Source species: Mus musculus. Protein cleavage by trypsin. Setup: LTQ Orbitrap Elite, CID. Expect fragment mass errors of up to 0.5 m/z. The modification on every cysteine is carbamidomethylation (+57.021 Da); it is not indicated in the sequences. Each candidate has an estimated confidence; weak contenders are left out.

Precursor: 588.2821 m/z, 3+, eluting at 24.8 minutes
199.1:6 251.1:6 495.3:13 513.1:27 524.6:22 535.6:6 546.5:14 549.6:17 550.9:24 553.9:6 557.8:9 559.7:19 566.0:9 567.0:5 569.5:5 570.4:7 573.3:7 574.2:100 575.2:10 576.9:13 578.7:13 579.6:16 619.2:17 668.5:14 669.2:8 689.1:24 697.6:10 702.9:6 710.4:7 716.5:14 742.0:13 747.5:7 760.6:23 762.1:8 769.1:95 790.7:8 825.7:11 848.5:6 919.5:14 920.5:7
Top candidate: ILCNK(carb)CATREDSPR, 0.35 / something else, 0.65
Neutral mass: 1761.824 Da
Peak identities: y9++ = 546.5, y11++ = 689.1, y12++ = 769.1, y12+++ = 513.1, y13++ = 825.7, y13+++ = 550.9, b11++ = 702.9, a2+ = 199.1